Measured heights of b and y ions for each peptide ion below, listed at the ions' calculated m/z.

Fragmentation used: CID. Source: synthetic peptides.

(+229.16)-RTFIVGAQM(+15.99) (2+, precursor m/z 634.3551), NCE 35
294.112(0.05) (y2);365.149(0.02) (y3);374.239(0.03) (b4²⁺);386.271(0.05) (b1);
422.170(0.10) (y4);423.774(0.09) (b5²⁺);452.284(0.06) (b6²⁺);487.319(0.03) (b2);
487.803(0.20) (b7²⁺);521.239(0.10) (y5);551.832(1.00) (b8²⁺);747.471(0.12) (b4);
846.540(0.14) (b5);903.561(0.02) (b6);974.598(0.07) (b7);1102.657(0.04) (b8)

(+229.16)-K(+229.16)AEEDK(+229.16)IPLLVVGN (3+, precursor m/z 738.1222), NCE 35
394.258(0.03) (b3²⁺);458.779(0.03) (b4²⁺);501.303(0.13) (y5);516.292(0.17) (b5²⁺);
694.921(0.33) (b6²⁺);711.440(0.07) (y7);751.463(0.60) (b7²⁺);856.532(0.27) (b9²⁺);
913.074(0.63) (b10²⁺);962.608(1.00) (b11²⁺);1012.142(0.20) (b12²⁺);1031.577(0.07) (b5);
1040.653(0.07) (b13²⁺)

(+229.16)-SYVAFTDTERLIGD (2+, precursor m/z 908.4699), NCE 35
317.202(0.11) (b1);480.266(0.27) (b2);573.336(0.16) (y5);579.334(0.39) (b3);
583.788(0.01) (y10²⁺);619.307(0.01) (y11²⁺);650.371(0.40) (b4);668.841(0.02) (y12²⁺);
700.356(0.32) (b10²⁺);702.378(0.10) (y6);750.372(0.08) (y13²⁺);756.898(0.32) (b11²⁺);
797.440(0.30) (b5);803.426(1.00) (y7);813.440(0.76) (b12²⁺);841.951(0.35) (b13²⁺);
898.487(0.08) (b6);918.453(0.08) (y8);1013.514(0.91) (b7);1019.500(0.22) (y9);
1114.562(0.08) (b8);1166.569(0.24) (y10);1237.606(0.43) (y11);1243.604(0.12) (b9);
1336.674(0.18) (y12);1499.738(0.13) (y13)

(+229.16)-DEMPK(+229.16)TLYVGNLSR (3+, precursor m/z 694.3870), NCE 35
262.151(0.03) (y2);273.653(0.14) (y5²⁺);345.197(0.66) (b1);375.235(0.06) (y3);
474.240(0.57) (b2);489.278(0.06) (y4);511.785(0.03) (y9²⁺);530.299(0.40) (b5²⁺);
546.299(0.31) (y5);580.823(0.31) (b6²⁺);605.280(0.46) (b3);637.365(0.89) (b7²⁺);
645.368(0.66) (y6);702.333(0.06) (b4);718.897(1.00) (b8²⁺);738.940(0.40) (y11²⁺);
768.431(0.26) (b9²⁺);796.942(0.37) (b10²⁺);804.461(0.83) (y12²⁺);808.431(0.49) (y7);
853.963(0.43) (b11²⁺);868.982(0.97) (y13²⁺);910.505(0.11) (b12²⁺);921.515(0.20) (y8);
954.021(0.51) (b13²⁺);1022.563(0.14) (y9);1059.591(0.03) (b5);1160.639(0.09) (b6)

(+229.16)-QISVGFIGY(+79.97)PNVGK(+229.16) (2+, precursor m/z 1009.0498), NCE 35
358.229(0.27) (b1);376.276(0.14) (y1);433.297(0.29) (y2);471.313(0.29) (b2);
532.366(0.13) (y3);558.345(0.33) (b3);578.802(0.01) (y8²⁺);646.409(0.03) (y4);
657.413(0.36) (b4);680.847(0.01) (y10²⁺);714.435(0.25) (b5);743.461(1.00) (y5);
773.897(0.02) (y12²⁺);830.439(0.02) (y13²⁺);861.503(0.56) (b6);974.587(0.75) (b7);
986.491(0.26) (y6);1031.609(0.16) (b8);1043.512(0.67) (y7);1156.596(0.28) (y8);
1274.638(0.55) (b9);1303.665(0.13) (y9);1360.686(0.58) (y10);1371.691(0.02) (b10);
1459.755(0.13) (y11);1485.734(0.07) (b11);1546.787(0.27) (y12);1584.802(0.15) (b12);
1641.824(0.10) (b13);1659.871(0.12) (y13)

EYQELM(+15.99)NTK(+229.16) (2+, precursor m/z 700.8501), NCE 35
293.113(0.04) (b2);369.704(0.04) (y4²⁺);376.276(0.98) (y1);421.172(0.07) (b3);
426.247(0.07) (y5²⁺);477.323(0.49) (y2);490.768(0.07) (y6²⁺);550.214(0.20) (b4);
554.797(0.58) (y7²⁺);591.366(0.82) (y3);636.329(0.25) (y8²⁺);663.298(0.36) (b5);
738.402(1.00) (y4);810.334(0.18) (b6);851.486(0.51) (y5);924.377(0.11) (b7);
980.528(0.42) (y6);1025.424(0.13) (b8)

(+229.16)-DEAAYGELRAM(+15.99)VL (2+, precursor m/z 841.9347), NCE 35
345.197(0.36) (b1);474.240(0.27) (b2);545.277(0.27) (b3);605.344(0.04) (y5);
616.314(0.37) (b4);617.817(0.43) (b9²⁺);653.335(0.06) (b10²⁺);718.428(0.64) (y6);
726.853(0.31) (b11²⁺);776.387(0.31) (b12²⁺);779.377(0.38) (b5);904.492(0.14) (y8);
965.441(1.00) (b7);1067.555(0.18) (y9);1078.525(0.14) (b8);1138.593(0.10) (y10);
1209.630(0.26) (y11);1234.627(0.03) (b9);1338.672(0.19) (y12);1452.699(0.01) (b11)

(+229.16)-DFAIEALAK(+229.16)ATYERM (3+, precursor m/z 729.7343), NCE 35
306.159(0.11) (y2);345.197(0.16) (b1);435.202(0.03) (y3);492.266(0.11) (b2);
563.303(0.21) (b3);564.308(0.13) (y7²⁺);598.265(0.13) (y4);599.826(0.21) (y8²⁺);
656.368(0.26) (y9²⁺);676.387(0.29) (b4);691.887(0.76) (y10²⁺);699.313(0.29) (y5);
709.426(0.55) (b9²⁺);744.945(0.24) (b10²⁺);756.408(0.21) (y11²⁺);770.350(0.18) (y6);
795.469(0.18) (b11²⁺);805.429(0.32) (b5);812.950(0.24) (y12²⁺);848.469(0.34) (y13²⁺);
876.466(0.32) (b6);922.003(1.00) (y14²⁺);941.522(0.53) (b13²⁺);989.551(0.11) (b7);
1019.572(0.03) (b14²⁺);1060.588(0.05) (b8);1127.608(0.05) (y7);1198.645(0.11) (y8);
1311.729(0.03) (y9)

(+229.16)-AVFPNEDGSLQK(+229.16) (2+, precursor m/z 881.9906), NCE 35
301.207(0.23) (b1);376.276(0.13) (y1);400.276(0.48) (b2);503.274(0.02) (y7²⁺);
504.334(0.12) (y2);547.344(0.60) (b3);608.822(0.07) (y9²⁺);617.418(0.08) (y3);
644.397(0.01) (b4);682.356(0.07) (y10²⁺);704.450(0.04) (y4);758.440(0.05) (b5);
761.472(0.95) (y5);887.482(0.09) (b6);1002.509(0.66) (b7);1005.541(0.07) (y7);
1059.531(0.03) (b8);1119.584(0.08) (y8);1146.563(0.05) (b9);1216.637(1.00) (y9);
1259.647(0.06) (b10);1363.706(0.42) (y10);1387.706(0.10) (b11);1462.774(0.15) (y11)

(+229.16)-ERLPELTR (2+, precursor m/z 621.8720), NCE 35
175.119(0.07) (y1);259.650(0.01) (y4²⁺);276.167(0.03) (y2);359.213(0.17) (b1);
363.229(0.01) (b4²⁺);364.719(0.01) (y6²⁺);389.251(0.62) (y3);427.750(0.13) (b5²⁺);
442.769(0.39) (y7²⁺);484.292(0.10) (b6²⁺);515.314(0.24) (b2);518.293(0.01) (y4);
534.816(0.23) (b7²⁺);615.346(0.31) (y5);628.398(0.06) (b3);725.451(0.03) (b4);
728.430(0.32) (y6);854.493(1.00) (b5);884.531(0.11) (y7);967.577(0.08) (b6);
1068.625(0.63) (b7)

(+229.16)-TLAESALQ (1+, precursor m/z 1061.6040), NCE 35
331.198(0.02) (y3);444.302(0.09) (b2);515.339(0.09) (b3);618.309(0.02) (y6);
644.382(0.25) (b4);731.393(0.25) (y7);802.451(0.60) (b6);915.535(1.00) (b7)

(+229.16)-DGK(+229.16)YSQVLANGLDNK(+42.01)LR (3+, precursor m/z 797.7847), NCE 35
288.203(0.02) (y2);345.197(0.20) (b1);380.242(0.05) (b3²⁺);400.735(0.02) (y6²⁺);
458.309(0.04) (y3);461.774(0.12) (b4²⁺);505.290(0.15) (b5²⁺);569.319(0.69) (b6²⁺);
572.352(0.89) (y4);578.328(0.02) (y10²⁺);618.853(0.89) (b7²⁺);627.862(0.02) (y11²⁺);
675.395(0.76) (b8²⁺);687.378(0.22) (y5);710.914(0.96) (b9²⁺);735.407(0.02) (y13²⁺);
759.477(0.10) (b3);767.935(0.70) (b10²⁺);800.462(0.01) (y6);852.988(0.09) (b12²⁺);
857.484(0.39) (y7);910.501(1.00) (b13²⁺);922.540(0.04) (b4);967.523(0.19) (b14²⁺);
971.527(0.52) (y8);995.568(0.02) (y15²⁺);1009.572(0.05) (b5);1024.078(0.49) (y16²⁺);
1042.564(0.59) (y9);1052.576(0.17) (b15²⁺);1109.118(0.17) (b16²⁺);1137.630(0.06) (b6);
1155.648(0.37) (y10);1236.699(0.07) (b7);1254.716(0.10) (y11);1349.783(0.04) (b8);
1382.775(0.03) (y12);1420.820(0.03) (b9);1469.807(0.03) (y13);1632.870(0.01) (y14)